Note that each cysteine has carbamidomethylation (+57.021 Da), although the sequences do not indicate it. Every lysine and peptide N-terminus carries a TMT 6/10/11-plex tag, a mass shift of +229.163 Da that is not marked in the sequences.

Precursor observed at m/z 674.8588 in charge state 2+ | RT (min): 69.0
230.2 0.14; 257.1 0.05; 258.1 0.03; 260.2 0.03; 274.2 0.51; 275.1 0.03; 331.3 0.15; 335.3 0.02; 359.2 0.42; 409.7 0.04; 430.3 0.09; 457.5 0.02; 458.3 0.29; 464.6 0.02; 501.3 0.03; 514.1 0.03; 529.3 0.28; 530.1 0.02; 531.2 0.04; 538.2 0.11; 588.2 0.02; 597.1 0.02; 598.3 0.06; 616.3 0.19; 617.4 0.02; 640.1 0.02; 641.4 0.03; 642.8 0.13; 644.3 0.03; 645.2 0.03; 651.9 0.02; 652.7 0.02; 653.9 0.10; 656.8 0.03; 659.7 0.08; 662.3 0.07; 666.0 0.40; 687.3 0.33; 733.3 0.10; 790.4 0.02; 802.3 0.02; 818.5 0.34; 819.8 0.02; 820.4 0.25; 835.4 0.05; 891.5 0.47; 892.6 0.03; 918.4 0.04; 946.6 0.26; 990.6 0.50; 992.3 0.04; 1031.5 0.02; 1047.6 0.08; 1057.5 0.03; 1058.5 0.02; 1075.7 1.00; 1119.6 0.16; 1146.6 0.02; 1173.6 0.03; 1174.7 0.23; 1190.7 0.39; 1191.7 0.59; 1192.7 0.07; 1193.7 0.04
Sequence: EVASAMQEVR
ID confidence: 99%
Precursor error: +0.8 ppm; Matched intensity: 72%; Bonds covered: 9 of 9; Organism: Paratrimastix pyriformis; Observed mass: 1347.703 Da; Order not fixed by the main ion series: none
Annotation:
230.2 0.14 <none>; 257.1 0.05 <y2-17>; 258.1 0.03 <none>; 260.2 0.03 <none>; 274.2 0.51 <y2>; 275.1 0.03 <none>; 331.3 0.15 <a1>; 335.3 0.02 <none>; 359.2 0.42 <b1>; 409.7 0.04 <none>; 430.3 0.09 <a2>; 457.5 0.02 <none>; 458.3 0.29 <b2>; 464.6 0.02 <none>; 501.3 0.03 <a3>; 514.1 0.03 <y4-17>; 529.3 0.28 <b3>; 530.1 0.02 <b3 M+1>; 531.2 0.04 <y4>; 538.2 0.11 <none>; 588.2 0.02 <none>; 597.1 0.02 <none>; 598.3 0.06 <b4-18>; 616.3 0.19 <b4>; 617.4 0.02 <b4 M+1>; 640.1 0.02 <none>; 641.4 0.03 <none>; 642.8 0.13 <none>; 644.3 0.03 <y5-18>; 645.2 0.03 <y5-17>; 651.9 0.02 <none>; 652.7 0.02 <none>; 653.9 0.10 <none>; 656.8 0.03 <none>; 659.7 0.08 <none>; 662.3 0.07 <y5>; 666.0 0.40 <precursor-18(2+)>; 687.3 0.33 <b5>; 733.3 0.10 <y6>; 790.4 0.02 <none>; 802.3 0.02 <none>; 818.5 0.34 <b6>; 819.8 0.02 <none>; 820.4 0.25 <y7>; 835.4 0.05 <none>; 891.5 0.47 <y8>; 892.6 0.03 <y8 M+1>; 918.4 0.04 <none>; 946.6 0.26 <b7>; 990.6 0.50 <y9>; 992.3 0.04 <none>; 1031.5 0.02 <none>; 1047.6 0.08 <a8>; 1057.5 0.03 <b8-18>; 1058.5 0.02 <none>; 1075.7 1.00 <b8>; 1119.6 0.16 <none>; 1146.6 0.02 <none>; 1173.6 0.03 <none>; 1174.7 0.23 <b9>; 1190.7 0.39 <none>; 1191.7 0.59 <none>; 1192.7 0.07 <none>; 1193.7 0.04 <none>

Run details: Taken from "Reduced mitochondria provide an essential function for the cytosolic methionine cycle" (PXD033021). This one is from Paratrimastix pyriformis. Sample details: material: cells; tmt channels: differential centrifugation subcellular fractions (LOPIT). The proteins underwent trypsin digestion. Spectra from Orbitrap Fusion, fragmentation method CID. Fragment tolerance: 0.5 m/z.